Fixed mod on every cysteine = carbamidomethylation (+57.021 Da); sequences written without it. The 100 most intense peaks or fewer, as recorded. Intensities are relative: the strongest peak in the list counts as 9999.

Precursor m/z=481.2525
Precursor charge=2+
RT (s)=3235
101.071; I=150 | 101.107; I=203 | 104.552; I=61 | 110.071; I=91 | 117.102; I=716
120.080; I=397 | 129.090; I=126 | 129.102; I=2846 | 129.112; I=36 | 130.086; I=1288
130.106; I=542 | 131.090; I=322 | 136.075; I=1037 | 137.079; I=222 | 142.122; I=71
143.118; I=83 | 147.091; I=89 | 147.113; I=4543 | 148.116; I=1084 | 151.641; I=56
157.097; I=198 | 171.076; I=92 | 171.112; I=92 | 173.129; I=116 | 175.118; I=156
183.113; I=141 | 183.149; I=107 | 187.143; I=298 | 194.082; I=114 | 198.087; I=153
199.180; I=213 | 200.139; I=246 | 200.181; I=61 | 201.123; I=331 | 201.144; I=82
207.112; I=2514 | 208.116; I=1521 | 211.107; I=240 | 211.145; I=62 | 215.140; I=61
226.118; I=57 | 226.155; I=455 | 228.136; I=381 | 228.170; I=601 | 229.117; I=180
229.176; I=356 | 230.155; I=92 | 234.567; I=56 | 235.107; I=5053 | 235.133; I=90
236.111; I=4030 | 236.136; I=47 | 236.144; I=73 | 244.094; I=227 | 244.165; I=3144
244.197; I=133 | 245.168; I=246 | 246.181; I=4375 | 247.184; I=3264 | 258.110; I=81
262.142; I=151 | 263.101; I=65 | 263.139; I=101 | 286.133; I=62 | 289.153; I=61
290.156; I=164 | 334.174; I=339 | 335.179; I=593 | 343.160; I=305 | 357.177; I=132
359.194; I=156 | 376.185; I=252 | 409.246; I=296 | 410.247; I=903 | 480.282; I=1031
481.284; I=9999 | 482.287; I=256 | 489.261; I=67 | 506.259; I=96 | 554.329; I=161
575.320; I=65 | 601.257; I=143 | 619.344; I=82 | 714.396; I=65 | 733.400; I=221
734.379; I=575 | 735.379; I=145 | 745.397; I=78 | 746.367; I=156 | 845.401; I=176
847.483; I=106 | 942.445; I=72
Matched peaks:
y1 +K: 147.11
y2 +P: 244.17
y3 +D: 359.19
y4 +F: 506.26
y5 +L: 619.34
y6 +D: 734.38
b2 +VQ: 228.14
b3 +D: 343.16
y1-H2O: 129.10
y1-NH3: 130.09
y2-H2O: 226.16
y7-NH3: 845.40
b2-NH3: 211.11
a2: 200.14
int QDL: 357.18
int DLF: 376.19
Q immonium: 101.07
K immonium: 101.11
F immonium: 120.08
y1-H2O iso1: 130.11
y1-NH3 iso1: 131.09
y1 iso1: 148.12
a2 iso1: 201.14
y2 iso1: 245.17
y6 iso1: 735.38
Likeliest peptide: VQDLFDPK [99%]
Modifications: none
Molecular formula: C44H68N10O14
Precursor mass error: -1.2 ppm
Backbone bonds with an ion: 6 of 7
Protein: Adenylosuccinate synthetase (purA, Q1LLK1)
Position in protein: 156-163
Observed mass: 960.490 Da

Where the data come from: The sample derives from Cupriavidus metallidurans CH34. Conditions of this sample: medium: Tris-buffered mineral salt medium with sodium gluconate. Digestion: trypsin. Run on Orbitrap Exploris 480, fragmented with HCD.